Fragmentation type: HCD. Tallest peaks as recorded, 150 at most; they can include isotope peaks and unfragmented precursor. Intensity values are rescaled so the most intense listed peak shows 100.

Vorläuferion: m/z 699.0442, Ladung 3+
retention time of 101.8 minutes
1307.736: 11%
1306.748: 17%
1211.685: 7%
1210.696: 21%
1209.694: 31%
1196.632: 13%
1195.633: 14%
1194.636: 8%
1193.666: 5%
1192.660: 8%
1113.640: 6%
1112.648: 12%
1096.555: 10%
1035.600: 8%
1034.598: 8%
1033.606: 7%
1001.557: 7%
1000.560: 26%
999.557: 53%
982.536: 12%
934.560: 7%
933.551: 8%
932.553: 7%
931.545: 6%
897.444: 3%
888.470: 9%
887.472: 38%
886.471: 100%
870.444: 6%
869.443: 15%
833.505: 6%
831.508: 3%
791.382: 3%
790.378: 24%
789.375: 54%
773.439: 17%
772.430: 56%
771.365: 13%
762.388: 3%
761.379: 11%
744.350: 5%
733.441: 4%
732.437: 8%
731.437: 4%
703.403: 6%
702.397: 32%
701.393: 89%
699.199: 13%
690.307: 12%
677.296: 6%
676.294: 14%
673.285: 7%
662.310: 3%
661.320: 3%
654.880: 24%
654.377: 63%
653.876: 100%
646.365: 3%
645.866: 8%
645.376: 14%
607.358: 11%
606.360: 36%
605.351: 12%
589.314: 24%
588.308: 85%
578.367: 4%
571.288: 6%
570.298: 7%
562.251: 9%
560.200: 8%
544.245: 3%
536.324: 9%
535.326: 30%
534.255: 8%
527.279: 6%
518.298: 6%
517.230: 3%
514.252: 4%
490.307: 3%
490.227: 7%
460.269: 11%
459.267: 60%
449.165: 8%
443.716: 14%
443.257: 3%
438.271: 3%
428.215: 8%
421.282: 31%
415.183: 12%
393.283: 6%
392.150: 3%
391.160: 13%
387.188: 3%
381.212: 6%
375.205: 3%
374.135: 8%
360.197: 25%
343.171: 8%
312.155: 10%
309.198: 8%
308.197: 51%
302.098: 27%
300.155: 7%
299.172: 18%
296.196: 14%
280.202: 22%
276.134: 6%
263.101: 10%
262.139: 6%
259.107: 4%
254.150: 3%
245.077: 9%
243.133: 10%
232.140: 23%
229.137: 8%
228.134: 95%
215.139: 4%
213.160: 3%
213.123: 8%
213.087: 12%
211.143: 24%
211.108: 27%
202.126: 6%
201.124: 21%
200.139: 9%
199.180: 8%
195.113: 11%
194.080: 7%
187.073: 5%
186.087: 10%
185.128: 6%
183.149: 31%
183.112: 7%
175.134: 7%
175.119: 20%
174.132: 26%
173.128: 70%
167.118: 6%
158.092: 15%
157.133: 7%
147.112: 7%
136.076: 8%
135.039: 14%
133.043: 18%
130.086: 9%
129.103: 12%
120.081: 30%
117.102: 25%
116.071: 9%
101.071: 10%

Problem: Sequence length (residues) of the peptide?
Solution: The peptide is 19 residues long.

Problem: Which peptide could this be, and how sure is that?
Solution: VQFDEGLPPILNALEVQGR
ID confidence: 99%

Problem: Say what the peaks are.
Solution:
101.071 → Imm-Q
120.081 → Imm-F
157.133 → int AL-CO
158.092 → y1-NH3
167.118 → int PP-CO
175.119 → y1
183.149 → int LP-CO
185.128 → int AL
186.087 → int NA
187.073 → int EG
195.113 → int PP
200.139 → a2
211.108 → b2-NH3
211.143 → int LP
215.139 → int LE-CO
228.134 → b2
229.137 → b2+i
232.140 → y2
243.133 → int LE
245.077 → int DE
263.101 → int FD
276.134 → int QF
299.172 → int LNA
300.155 → int EGL
302.098 → int DEG
308.197 → int LPP
309.198 → int LPP+i
343.171 → y3-NH3
360.197 → y3
375.205 → b3
391.160 → int QFD
415.183 → int DEGL
421.282 → int LPPI
428.215 → int NALE
438.271 → int PILN
449.165 → int FDEG
459.267 → y4
460.269 → y4+i
490.227 → b4
535.326 → int PPILN
536.324 → int PPILN+i
570.298 → y5-H2O
571.288 → y5-NH3
588.308 → y5
589.314 → y5+i
605.351 → y11^2
606.360 → int PPILNA
607.358 → int PPILNA+i
653.876 → y12^2
654.377 → y12^2+i
654.880 → y12^2+2i
676.294 → b6
677.296 → b6+i
701.393 → y6
702.397 → y6+i
703.403 → y6+2i
761.379 → a7
762.388 → a7+i
771.365 → b7-H2O
772.430 → y7
773.439 → y7+i
789.375 → b7
790.378 → b7+i
791.382 → b7+2i
869.443 → y8-NH3
870.444 → y8-NH3+i
886.471 → y8
887.472 → y8+i
888.470 → y8+2i
982.536 → y9-NH3
999.557 → y9
1000.560 → y9+i
1001.557 → y9+2i
1112.648 → y10
1192.660 → y11-NH3
1193.666 → y11-NH3+i
1209.694 → y11
1210.696 → y11+i
1306.748 → y12

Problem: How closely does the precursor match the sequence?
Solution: Theoretical m/z 699.0443; mass error -0.1 ppm.